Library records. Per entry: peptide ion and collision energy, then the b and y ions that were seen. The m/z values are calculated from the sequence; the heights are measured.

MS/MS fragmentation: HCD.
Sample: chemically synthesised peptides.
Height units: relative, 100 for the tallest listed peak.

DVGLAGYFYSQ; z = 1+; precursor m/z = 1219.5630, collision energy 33
147.076	41	y1
215.103	20	b2
234.108	100	y2
272.124	85	b3
385.208	38	b4
397.172	37	y3
456.245	24	b5
513.267	42	b6
544.240	13	y4
676.330	32	b7
707.304	2	y5
764.325	1	y6
823.398	10	b8
835.362	1	y7
986.462	2	b9
1005.468	1	y9

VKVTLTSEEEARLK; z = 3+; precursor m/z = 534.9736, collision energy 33
147.113	13	y1
228.171	42	b2
244.171	4	y4++
260.197	6	y2
308.692	4	y5++
321.713	1	b6++
327.239	20	b3
365.229	1	b7++
373.214	7	y6++
416.298	8	y3
428.287	3	b4
429.750	1	b8++
437.735	6	y7++
481.251	17	y8++
487.335	26	y4
494.271	1	b9++
531.775	36	y9++
541.371	5	b5
588.317	31	y10++
616.378	31	y5
638.841	64	y11++
642.419	3	b6
672.362	2	b12++
688.375	100	y12++
728.904	1	b13++
729.451	3	b7
745.420	33	y6
752.422	23	y13++
858.493	2	b8
874.463	18	y7
961.495	33	y8
987.536	1	b9
1062.543	34	y9
1116.578	2	b10
1175.627	10	y10
1276.674	5	y11

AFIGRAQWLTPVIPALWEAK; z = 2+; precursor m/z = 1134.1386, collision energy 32
147.113	11	y1
218.150	38	y2
219.113	4	b2
332.197	1	b3
347.193	21	y3
389.218	1	b4
533.272	42	y4
545.319	6	b5
572.817	11	b10++
616.357	3	b6
621.343	9	b11++
646.356	18	y5
670.877	14	b12++
717.393	4	y6
727.419	6	b13++
744.415	11	b7
775.946	5	b14++
811.464	2	b15++
814.446	95	y7
927.530	13	y8
930.494	9	b8
961.046	4	b17++
1025.567	3	b18++
1043.578	24	b9
1123.651	20	y10
1144.626	59	b10
1224.699	6	y11
1241.679	1	b11
1337.783	2	y12
1340.747	40	b12
1453.831	100	b13
1523.862	1	y13
1621.921	12	b15
1735.005	20	b16
1921.085	4	b17

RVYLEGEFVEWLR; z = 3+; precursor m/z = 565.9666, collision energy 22
175.119	17	y1
288.203	14	y2
331.187	4	b5++
351.700	14	y5++
424.219	19	b7++
425.235	32	y6++
474.282	42	y3
497.753	21	b8++
532.324	15	b4
547.287	8	b9++
603.325	100	y4
661.367	32	b5
702.393	55	y5
704.848	5	b11++
718.388	21	b6
847.431	86	b7
849.462	46	y6
994.499	51	b8
1093.568	9	b9
1222.610	5	b10

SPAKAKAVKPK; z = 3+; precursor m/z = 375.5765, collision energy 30
147.113	11	y1
185.092	21	b2
228.134	5	b5++
236.168	3	y4++
244.166	79	y2
256.129	5	b3
271.687	10	y5++
292.182	2	b6++
327.700	4	b7++
335.734	3	y6++
371.253	8	y7++
372.261	24	y3
384.224	2	b4
435.300	32	y8++
441.282	7	b9++
470.819	100	y9++
471.329	63	y4
519.345	69	y10++
542.366	37	y5
583.356	3	b6
654.393	1	b7
670.461	15	y6
741.498	28	y7
753.462	2	b8
869.593	3	y8

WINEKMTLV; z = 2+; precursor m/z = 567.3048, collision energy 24
118.086	19	y1
231.170	15	y2
300.171	30	b2
414.214	5	b3
474.265	5	y8++
543.256	4	b4
591.353	6	y5
720.396	8	y6
802.392	6	b6
834.439	100	y7
903.439	28	b7
947.523	15	y8
1016.523	23	b8

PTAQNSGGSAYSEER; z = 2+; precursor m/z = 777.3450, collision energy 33
199.108	27	b2
270.145	30	b3
520.236	34	y4
898.390	41	y8
955.412	93	y9
1042.444	80	y10
1156.487	100	y11
1284.545	29	y12
1355.582	42	y13

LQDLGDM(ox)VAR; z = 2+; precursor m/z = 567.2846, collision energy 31
175.119	31	y1
242.150	57	b2
246.156	9	y2
357.177	42	b3
389.200	7	y7++
492.260	11	y4
510.743	7	y9++
607.287	9	y5
664.308	57	y6
777.392	25	y7
892.419	100	y8
1020.478	6	y9

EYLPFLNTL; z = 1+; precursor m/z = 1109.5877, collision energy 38
132.102	6	y1
233.150	13	y2
293.113	100	b2
347.193	8	y3
406.197	14	b3
460.277	3	y4
503.250	6	b4
607.345	2	y5
650.318	7	b5
704.398	11	y6

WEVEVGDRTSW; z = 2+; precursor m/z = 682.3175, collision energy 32
205.097	8	y1
292.129	4	y2
316.129	63	b2
415.198	11	b3
544.240	7	b4
549.278	15	y4
643.309	2	b5
664.305	5	y5
721.326	64	y6
820.395	55	y7
949.437	63	y8
971.458	2	b8
1048.506	100	y9
1072.506	1	b9
1159.538	12	b10
1177.548	26	y10

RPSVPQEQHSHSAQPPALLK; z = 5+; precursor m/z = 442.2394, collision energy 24
147.113	10	y1
187.144	1	y3++
254.161	23	b2
260.197	9	y2
271.189	2	y5++
319.715	27	y6++
341.193	73	b3
373.281	9	y3
428.546	1	b11+++
440.262	45	b4
444.318	13	y4
457.557	3	b12+++
481.236	4	b13+++
523.922	43	b14+++
541.371	27	y5
556.273	2	b15+++
557.625	3	y15+++
574.825	2	y11++
589.976	100	y16+++
638.424	35	y6
642.316	2	b11++
643.354	2	y12++
665.373	1	b6
685.832	1	b12++
721.350	8	b13++
766.482	2	y7
771.905	6	y14++
785.379	8	b14++
794.416	1	b7
835.934	2	y15++
837.519	2	y8
924.551	2	y9

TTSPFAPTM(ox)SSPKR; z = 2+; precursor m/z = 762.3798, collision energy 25
175.119	4	y1
203.103	3	b2
290.135	2	b3
400.267	3	y3
460.237	5	y8++
495.755	7	y9++
534.256	4	b5
574.331	2	y5
605.293	13	b6
617.816	100	y11++
661.332	59	y12++
711.856	2	y13++
822.414	2	y7
919.467	59	y8
990.504	15	y9
1124.493	2	b11
1137.572	6	y10
1234.625	14	y11
1321.657	5	y12

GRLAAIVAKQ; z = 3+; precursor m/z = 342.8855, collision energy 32
147.076	42	y1
214.130	13	b2
275.171	33	y2
327.214	9	b3
346.208	32	y3
398.251	34	b4
445.277	19	y4
469.288	100	b5
582.372	20	b6

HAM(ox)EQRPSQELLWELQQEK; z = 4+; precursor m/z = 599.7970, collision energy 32
147.113	6	y1
209.103	10	b2
257.118	1	b6+++
276.155	4	y2
323.182	1	y5++
356.139	1	b3
385.174	3	b6++
404.214	8	y3
477.217	2	b8++
480.743	6	y7++
485.181	2	b4
532.273	11	y4
541.246	18	b9++
541.596	2	b13+++
605.767	100	b10++
645.357	30	y5
662.309	90	b11++
718.851	48	b12++
769.341	2	b6
774.399	33	y6
811.891	8	b13++
876.412	7	b14++
960.479	29	y7
1073.563	6	y8